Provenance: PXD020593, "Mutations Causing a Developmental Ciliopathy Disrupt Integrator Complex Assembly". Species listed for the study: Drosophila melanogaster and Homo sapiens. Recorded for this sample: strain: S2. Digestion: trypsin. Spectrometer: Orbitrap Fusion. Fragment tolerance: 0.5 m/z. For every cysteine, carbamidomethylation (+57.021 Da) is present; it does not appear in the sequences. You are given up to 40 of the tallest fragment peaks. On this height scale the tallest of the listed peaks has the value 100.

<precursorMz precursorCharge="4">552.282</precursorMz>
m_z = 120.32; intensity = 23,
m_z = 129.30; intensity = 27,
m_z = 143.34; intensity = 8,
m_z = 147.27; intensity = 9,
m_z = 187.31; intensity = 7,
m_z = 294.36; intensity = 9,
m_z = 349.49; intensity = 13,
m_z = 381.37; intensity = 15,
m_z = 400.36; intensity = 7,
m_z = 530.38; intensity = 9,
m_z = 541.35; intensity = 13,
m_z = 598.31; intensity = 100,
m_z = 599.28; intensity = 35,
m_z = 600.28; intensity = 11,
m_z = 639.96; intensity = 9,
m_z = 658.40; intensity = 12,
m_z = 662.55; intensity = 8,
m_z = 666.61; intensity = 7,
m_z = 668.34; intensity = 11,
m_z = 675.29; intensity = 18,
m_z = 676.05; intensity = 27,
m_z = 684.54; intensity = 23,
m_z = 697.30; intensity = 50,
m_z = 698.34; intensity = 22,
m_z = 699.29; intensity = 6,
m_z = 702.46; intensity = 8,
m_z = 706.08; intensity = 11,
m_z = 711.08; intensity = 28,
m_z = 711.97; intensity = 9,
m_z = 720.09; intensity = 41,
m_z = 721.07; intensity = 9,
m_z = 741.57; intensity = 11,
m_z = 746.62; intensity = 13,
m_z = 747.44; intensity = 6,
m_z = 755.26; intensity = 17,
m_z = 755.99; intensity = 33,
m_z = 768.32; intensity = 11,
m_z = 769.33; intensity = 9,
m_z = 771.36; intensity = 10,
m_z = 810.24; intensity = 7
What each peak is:
* 598.31 = y5+
* 697.30 = y6+
* 720.09 = b15++
* 599.28 = y5+ isotope
* 711.08 = b15-H2O++
* 684.54 = b14++
* 120.32 = immonium F
* 698.34 = y6+ isotope
* 755.26 = b16++
* 381.37 = y3+
* 541.35 = y4+
* 746.62 = b16-H2O++
* 768.32 = y7+
* 668.34 = b7+
* 639.96 = y13++
* 294.36 = y2+
* 147.27 = y1+
* 400.36 = b4+
What it could be: {"KITGPGNFIGHSGTAAVGCSFK": "99%"}
Modifications: only the fixed ones
Formula: C97H152N28O29S
Intensity explained: 62%
Bonds covered: 11 of 21
Observed mass: 2205.099 Da